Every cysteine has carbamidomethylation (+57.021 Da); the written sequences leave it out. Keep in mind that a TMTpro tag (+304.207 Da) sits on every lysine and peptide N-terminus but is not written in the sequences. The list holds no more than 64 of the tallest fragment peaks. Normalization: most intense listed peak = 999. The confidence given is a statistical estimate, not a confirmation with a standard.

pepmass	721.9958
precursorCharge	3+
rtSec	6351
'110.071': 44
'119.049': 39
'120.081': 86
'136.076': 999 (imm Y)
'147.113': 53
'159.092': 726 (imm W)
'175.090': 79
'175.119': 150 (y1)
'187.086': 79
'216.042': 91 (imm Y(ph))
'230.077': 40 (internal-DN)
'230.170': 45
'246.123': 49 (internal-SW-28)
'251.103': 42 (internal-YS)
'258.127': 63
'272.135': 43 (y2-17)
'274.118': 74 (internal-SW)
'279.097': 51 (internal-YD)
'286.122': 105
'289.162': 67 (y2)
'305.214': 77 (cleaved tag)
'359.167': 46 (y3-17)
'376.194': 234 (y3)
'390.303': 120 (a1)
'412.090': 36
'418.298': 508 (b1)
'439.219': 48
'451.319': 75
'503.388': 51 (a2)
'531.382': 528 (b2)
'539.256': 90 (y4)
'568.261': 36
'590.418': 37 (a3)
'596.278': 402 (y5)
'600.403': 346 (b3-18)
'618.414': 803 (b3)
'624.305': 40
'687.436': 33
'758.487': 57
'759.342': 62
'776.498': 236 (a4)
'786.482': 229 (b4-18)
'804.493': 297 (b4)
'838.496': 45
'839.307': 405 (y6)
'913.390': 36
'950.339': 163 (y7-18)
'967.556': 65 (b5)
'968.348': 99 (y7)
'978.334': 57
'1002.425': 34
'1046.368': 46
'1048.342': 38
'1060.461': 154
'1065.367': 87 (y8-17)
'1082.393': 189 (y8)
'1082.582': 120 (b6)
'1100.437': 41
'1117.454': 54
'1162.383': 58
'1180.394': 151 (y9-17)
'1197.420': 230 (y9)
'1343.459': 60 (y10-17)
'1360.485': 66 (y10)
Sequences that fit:
  LISWYDNEY[+79.9663]GYSNR (firm, 99%)
PTMs: phosphorylation on Y9
Formula: C89[13C]7H136N21[15N]2O32P
Mass error: +1.0 ppm
Intensity explained: 84%
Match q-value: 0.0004
Order taken from the database: none

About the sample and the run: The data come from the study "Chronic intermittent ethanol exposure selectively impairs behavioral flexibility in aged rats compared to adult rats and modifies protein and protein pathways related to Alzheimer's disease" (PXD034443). Sample source (organism): Rattus norvegicus. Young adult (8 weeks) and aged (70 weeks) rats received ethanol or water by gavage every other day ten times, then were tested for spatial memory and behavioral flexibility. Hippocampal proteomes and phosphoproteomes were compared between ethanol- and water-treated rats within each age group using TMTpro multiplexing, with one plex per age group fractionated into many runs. Experimental condition: material: hippocampus; time: young adult (8 weeks old at start); extract: phosphopeptide enrichment; tmt mix: ethanol gavage and water gavage rats; fraction: 10. Protease for the digest: trypsin. Data were collected on Q Exactive HF.